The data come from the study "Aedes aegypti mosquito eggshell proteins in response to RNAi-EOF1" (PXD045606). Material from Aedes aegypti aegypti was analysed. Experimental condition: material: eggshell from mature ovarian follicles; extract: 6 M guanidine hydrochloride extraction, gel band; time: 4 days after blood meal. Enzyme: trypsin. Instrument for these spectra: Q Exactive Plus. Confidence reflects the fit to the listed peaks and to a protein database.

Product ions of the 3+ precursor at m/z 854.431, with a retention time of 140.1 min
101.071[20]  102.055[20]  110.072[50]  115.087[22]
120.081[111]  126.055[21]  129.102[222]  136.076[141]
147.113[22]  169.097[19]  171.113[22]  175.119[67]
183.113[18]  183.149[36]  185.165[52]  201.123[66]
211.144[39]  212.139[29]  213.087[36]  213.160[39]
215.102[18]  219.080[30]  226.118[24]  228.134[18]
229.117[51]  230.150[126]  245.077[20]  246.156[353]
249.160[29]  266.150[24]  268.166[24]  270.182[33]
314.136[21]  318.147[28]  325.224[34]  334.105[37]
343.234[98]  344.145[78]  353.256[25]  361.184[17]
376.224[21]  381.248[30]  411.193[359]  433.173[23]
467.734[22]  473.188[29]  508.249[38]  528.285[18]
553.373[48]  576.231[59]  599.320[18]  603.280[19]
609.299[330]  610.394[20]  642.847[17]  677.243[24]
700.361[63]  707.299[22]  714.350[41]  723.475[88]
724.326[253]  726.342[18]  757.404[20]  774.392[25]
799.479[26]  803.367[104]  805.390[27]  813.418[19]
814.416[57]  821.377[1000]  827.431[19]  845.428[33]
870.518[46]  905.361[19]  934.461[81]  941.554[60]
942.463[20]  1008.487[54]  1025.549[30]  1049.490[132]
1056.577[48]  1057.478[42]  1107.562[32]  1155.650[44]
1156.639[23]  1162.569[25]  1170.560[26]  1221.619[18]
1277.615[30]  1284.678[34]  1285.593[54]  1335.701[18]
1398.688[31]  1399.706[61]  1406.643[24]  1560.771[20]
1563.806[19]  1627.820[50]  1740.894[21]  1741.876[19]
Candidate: TKLPLGIM(ox)ADVEDLDLPDTFDAR (confidence 0.99)
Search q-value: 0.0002
Neutral mass: 2560.271 Da
Ion assignments:
175.119: y(1)
246.156: y(2)
361.184: y(3)
508.249: y(4)
609.299: y(5)
724.326: y(6)
821.377: y(7)
411.193: y(7) 2+
934.461: y(8)
467.734: y(8) 2+
1049.490: y(9)
1162.569: y(10)
1406.643: y(12)
230.150: b(2)
343.234: b(3)
553.373: b(5)
610.394: b(6)
723.475: b(7)
870.518: b(8)
941.554: b(9)
1056.577: b(10)
1155.650: b(11)
1284.678: b(12)
642.847: b(12) 2+
1399.706: b(13)
700.361: b(13) 2+
1627.820: b(15)
814.416: b(15) 2+
1740.894: b(16)
707.299: y(6)-NH3
803.367: y(7)-H2O
1221.619: y(22)-H2O 2+
212.139: b(2)-H2O
325.224: b(3)-H2O
171.113: int(LG)
183.149: int(LP-CO)
201.123: int(VE-CO)
211.144: int(LP)
213.087: int(PD)
215.102: int(DV)
219.080: int(M(ox)A)
229.117: int(VE)
245.077: int(ED)
268.166: int(PLG)
314.136: int(PDT)
318.147: int(GIM(ox))
334.105: int(M(ox)AD)
344.145: int(DVE)
381.248: int(LPLG)
433.173: int(M(ox)ADV)
473.188: int(EDLD)
528.285: int(PLGIM(ox))
576.231: int(PDTFD)
599.320: int(PLGIM(ox)A)
102.055: E immonium
120.081: F immonium